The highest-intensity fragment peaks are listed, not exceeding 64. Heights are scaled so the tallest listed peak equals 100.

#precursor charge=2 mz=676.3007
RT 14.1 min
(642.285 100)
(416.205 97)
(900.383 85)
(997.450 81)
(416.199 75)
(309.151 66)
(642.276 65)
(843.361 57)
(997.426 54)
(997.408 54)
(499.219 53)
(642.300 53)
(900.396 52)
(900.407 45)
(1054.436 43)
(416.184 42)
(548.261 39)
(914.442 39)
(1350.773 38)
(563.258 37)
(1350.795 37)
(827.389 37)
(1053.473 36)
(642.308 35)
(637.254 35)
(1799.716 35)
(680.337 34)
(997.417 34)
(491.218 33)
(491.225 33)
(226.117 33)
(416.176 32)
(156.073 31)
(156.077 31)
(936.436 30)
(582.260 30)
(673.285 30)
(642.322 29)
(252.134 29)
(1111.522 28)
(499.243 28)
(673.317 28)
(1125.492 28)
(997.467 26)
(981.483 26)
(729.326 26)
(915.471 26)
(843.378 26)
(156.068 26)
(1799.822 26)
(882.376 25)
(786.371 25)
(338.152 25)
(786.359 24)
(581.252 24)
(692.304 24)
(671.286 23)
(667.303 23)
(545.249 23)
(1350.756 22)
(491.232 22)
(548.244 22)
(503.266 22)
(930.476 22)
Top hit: EPAGPGGGSPEPYH (0.99)
Elemental formula: C59H82N16O21
Theoretical neutral mass: 1350.5840 Da
Error: +2.1 ppm
Matched intensity: 34%
Protein: LHFPL tetraspan subfamily member 2 protein (LHFPL2, Q6ZUX7)
Protein's organism: Homo sapiens
Annotation:
156.077  y1 +H
416.199  y3 +PY
545.249  y4 +E
642.285  y5 +P
729.326  y6 +S
786.359  y7 +G
843.361  y8 +G
900.383  y9 +G
997.426  y10 +P
499.219  y10++
1054.436  y11 +G
1125.492  y12 +A
563.258  y12++
936.436  b11
882.376  y9-H2O
491.225  b6-H2O
548.244  b7-H2O
692.304  b9-H2O
667.303  p-H2O++
226.117  int. PAG

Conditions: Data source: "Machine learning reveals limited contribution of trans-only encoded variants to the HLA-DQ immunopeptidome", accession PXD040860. The specimen is from Homo sapiens. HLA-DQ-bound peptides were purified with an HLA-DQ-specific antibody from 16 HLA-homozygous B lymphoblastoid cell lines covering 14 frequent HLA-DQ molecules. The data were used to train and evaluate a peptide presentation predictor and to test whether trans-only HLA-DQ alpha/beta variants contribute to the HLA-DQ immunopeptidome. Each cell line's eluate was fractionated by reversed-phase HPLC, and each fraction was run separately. Experimental condition: run type: fraction series; strain: IHW09043; material: HLA-homozygous B lymphoblastoid cells; medium: RPMI with 15% fetal bovine serum and sodium pyruvate; extract: HLA-DQ-bound peptides (SPVL3 antibody affinity eluate); fraction: RP-HPLC fraction 16. Take into account that no protease digestion was applied to these peptides. Data were collected on TripleTOF 5600.